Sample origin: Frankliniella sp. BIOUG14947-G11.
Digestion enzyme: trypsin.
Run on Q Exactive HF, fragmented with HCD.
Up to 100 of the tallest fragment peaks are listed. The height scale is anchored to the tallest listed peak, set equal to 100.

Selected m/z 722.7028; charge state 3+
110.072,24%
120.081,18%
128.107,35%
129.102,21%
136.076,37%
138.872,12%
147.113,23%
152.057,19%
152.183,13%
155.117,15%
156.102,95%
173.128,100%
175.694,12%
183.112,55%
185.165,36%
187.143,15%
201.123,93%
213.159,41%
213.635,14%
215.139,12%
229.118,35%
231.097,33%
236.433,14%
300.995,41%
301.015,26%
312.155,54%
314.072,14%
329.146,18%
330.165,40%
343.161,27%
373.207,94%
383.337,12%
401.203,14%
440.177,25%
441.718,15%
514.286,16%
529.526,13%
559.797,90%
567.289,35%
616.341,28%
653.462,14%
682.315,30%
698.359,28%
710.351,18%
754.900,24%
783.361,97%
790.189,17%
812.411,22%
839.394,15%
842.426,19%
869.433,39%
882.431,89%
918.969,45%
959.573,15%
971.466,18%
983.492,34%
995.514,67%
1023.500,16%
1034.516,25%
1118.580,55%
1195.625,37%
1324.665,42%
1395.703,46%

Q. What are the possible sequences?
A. VTEVNDLAEK(lac)LVTDGHPEK, probability 0.90

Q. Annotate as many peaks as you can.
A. 147.113 [y1], 373.207 [y3], 567.289 [y5], 682.315 [y6], 783.361 [y7], 882.431 [y8], 441.718 [y8(2+)], 995.514 [y9], 1195.625 [y10], 1324.665 [y11], 1395.703 [y12], 698.359 [y12(2+)], 754.900 [y13(2+)], 812.411 [y14(2+)], 869.433 [y15(2+)], 918.969 [y16(2+)], 983.492 [y17(2+)], 201.123 [b2], 330.165 [b3], 842.426 [b8], 971.466 [b9], 129.102 [y1-H2O], 183.112 [b2-H2O], 312.155 [b3-H2O], 173.128 [a2], 185.165 [int LV-CO], 213.159 [int LV], 229.118 [int EV], 231.097 [int TE], 329.146 [int VND], 343.161 [int EVN], 401.203 [int AEK(lac)], 514.286 [int LAEK(lac)], 110.072 [imm. H]

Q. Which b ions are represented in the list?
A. b2, b3, b8 and b9.

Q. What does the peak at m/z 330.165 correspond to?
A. m/z 330.165 is b3: the first 3 residues (VTE), charge 1+.

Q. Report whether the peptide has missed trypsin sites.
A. No.